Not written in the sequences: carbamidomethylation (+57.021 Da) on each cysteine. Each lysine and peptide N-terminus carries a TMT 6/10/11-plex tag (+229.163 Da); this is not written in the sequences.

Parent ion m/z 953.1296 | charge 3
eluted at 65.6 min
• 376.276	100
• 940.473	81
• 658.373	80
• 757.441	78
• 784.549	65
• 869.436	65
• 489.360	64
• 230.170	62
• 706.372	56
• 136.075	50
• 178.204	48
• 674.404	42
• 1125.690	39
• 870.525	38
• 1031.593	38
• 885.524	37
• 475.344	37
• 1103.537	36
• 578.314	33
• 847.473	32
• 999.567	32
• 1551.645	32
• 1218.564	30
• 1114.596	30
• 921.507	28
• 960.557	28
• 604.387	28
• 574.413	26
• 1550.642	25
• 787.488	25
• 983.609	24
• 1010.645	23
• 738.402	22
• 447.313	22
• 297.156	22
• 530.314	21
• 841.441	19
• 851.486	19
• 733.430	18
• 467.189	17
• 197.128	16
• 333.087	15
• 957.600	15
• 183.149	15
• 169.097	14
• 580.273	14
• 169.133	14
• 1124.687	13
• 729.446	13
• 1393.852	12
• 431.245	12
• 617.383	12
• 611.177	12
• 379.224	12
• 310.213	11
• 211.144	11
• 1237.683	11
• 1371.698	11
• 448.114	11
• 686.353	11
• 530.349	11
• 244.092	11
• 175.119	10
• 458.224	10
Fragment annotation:
136.075 Imm-Y
230.170 whole tag
333.087 internal-DGC
376.276 y1
448.114 internal-DGCD
489.360 y2
578.314 b3
604.387 y3
706.372 b4
733.430 y4
841.441 a5
847.473 y5
869.436 b5
940.473 b6
960.557 y6
1031.593 y7
1103.537 b7
1218.564 b8
1550.642 b11
1551.645 b11 iso1
Best candidate: GYQQYAYDGCDYIALNEDLK
Confidence in the match: confident
Mods: only the fixed ones; Formula: C122[13C]8H191N27[15N]2O41S; Error: -0.4 ppm; Backbone bonds with an ion: 14 of 19; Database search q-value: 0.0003; Neutral mass: 2856.367 Da; Order not shown by the fragments: G1-Q3, G9-D11, Y12-I13

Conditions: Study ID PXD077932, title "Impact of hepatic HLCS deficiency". This sample is of Mus musculus origin. Proteins were subjected to digestion with trypsin. How were the spectra acquired? On Orbitrap Fusion Lumos, using HCD.